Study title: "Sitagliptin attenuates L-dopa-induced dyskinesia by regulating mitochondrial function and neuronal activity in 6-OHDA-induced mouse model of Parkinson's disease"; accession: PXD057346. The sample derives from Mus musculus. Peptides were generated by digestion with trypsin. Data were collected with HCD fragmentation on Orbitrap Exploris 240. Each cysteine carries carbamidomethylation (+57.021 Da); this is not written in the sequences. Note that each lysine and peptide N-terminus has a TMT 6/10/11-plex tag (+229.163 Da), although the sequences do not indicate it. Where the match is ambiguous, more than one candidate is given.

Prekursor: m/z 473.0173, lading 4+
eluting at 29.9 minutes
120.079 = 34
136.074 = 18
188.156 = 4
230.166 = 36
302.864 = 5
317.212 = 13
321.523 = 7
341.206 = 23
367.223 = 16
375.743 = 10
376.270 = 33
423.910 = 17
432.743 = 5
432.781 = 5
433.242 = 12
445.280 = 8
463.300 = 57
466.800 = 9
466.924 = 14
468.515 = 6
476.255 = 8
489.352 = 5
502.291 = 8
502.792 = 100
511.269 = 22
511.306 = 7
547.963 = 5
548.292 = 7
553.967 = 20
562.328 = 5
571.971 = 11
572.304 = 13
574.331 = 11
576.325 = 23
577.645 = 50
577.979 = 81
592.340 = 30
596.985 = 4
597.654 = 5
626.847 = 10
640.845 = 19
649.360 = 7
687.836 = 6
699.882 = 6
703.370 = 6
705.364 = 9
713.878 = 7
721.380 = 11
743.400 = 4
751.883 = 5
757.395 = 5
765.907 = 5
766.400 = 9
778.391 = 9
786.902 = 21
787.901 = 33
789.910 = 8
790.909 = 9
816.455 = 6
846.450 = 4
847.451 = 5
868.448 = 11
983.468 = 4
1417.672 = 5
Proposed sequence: YKRDFEESK - 99%
Mods: only the fixed ones | Mass error: -13.8 ppm | Backbone bonds with an ion: 7 of 8 | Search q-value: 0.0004 | Source protein: LIM zinc-binding domain-containing Nebulette (Nebl, Q9DC07) | Neutral mass: 1888.040 Da | Order not fixed by the main ion series: Y1-K2
Matched peaks:
120.079 → immonium F
136.074 → immonium Y
230.166 → tag ion
302.864 → b3³⁺
341.206 → b4³⁺
375.743 → b2²⁺
376.270 → y1
433.242 → b6³⁺
445.280 → b3-NH3²⁺
463.300 → y2
468.515 → precursor-H2O⁴⁺
476.255 → b7³⁺
502.792 → b4-NH3²⁺
511.306 → b4²⁺
574.331 → y3-H2O
576.325 → b5-NH3²⁺
592.340 → y3
640.845 → b6-NH3²⁺
649.360 → b6²⁺
703.370 → y4-H2O
705.364 → b7-NH3²⁺
713.878 → b7²⁺
721.380 → y4
757.395 → b8²⁺
868.448 → y5
983.468 → y6